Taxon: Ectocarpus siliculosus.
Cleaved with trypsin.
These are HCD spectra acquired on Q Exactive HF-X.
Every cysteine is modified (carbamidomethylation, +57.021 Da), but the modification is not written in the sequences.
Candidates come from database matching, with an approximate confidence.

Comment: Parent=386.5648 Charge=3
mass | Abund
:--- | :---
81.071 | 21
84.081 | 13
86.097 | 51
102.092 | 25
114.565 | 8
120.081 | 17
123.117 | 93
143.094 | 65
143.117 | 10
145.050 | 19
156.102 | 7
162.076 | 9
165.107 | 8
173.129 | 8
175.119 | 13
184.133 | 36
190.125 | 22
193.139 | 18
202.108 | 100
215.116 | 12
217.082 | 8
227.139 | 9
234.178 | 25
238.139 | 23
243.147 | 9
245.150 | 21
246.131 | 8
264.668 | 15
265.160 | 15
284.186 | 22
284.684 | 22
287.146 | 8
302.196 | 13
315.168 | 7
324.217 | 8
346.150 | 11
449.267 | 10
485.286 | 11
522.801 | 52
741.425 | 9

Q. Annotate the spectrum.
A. 175.119 (y1 +R), 741.425 (y6), 449.267 (y7^2 +R), 522.801 (y8^2 +F), 243.147 (b2-H2O), 86.097 (imm. L/I), 120.081 (imm. F)

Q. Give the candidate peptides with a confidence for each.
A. LFRPELNIR
Probability: 99%